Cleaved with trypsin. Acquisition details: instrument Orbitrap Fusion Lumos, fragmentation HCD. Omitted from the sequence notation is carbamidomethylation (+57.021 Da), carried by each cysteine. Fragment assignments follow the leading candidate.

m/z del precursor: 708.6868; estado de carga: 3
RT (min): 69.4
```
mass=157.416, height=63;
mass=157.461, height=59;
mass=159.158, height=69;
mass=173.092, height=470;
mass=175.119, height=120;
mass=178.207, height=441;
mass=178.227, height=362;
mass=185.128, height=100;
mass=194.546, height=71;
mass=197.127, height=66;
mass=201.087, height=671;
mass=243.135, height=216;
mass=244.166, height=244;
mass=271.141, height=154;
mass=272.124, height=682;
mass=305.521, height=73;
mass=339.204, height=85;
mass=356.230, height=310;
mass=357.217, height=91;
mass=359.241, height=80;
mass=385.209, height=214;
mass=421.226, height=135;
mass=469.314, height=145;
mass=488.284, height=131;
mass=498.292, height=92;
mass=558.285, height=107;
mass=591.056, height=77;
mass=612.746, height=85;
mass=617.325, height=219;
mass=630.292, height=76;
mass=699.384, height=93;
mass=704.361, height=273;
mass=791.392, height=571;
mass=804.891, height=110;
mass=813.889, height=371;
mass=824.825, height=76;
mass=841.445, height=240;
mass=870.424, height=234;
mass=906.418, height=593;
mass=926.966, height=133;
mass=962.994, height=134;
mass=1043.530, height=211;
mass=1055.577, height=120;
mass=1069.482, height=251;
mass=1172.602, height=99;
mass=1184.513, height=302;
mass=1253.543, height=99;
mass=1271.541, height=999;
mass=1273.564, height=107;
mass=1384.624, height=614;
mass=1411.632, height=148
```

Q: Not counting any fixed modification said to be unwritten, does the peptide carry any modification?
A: The answer is yes: a diglycine remnant of ubiquitin on K6.

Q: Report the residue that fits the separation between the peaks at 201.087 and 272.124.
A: Spacing 71.037 -> alanine (A), residue mass 71.037.

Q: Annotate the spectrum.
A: y1 +R 175.119 | y3 +AI 359.241 | y4 +E 488.284 | y5 +E 617.325 | y6 +S 704.361 | y7 +S 791.392 | y8 +D 906.418 | y9 +Y 1069.482 | y10 +D 1184.513 | y11 +S 1271.541 | y12 +L 1384.624 | y13(2+) +K(+114.04) 813.889 | y14(2+) +I 870.424 | y15(2+) +L 926.966 | b2 +AE 201.087 | b3 +A 272.124 | b4 +L 385.209 | b5 +I 498.292 | b9 1055.577 | y11-H2O 1253.543 | a2 173.092 | a4 357.217 | int(AL) 185.128 | int(IK(+114.04)) 356.230 | int(LIK(+114.04)) 469.314

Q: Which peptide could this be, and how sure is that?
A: AEALIK(+114.04)LSDYDSSEEAIR (confidence 99%)

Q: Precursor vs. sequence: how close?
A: A theoretical m/z of 708.6867 puts the error at +0.2 ppm.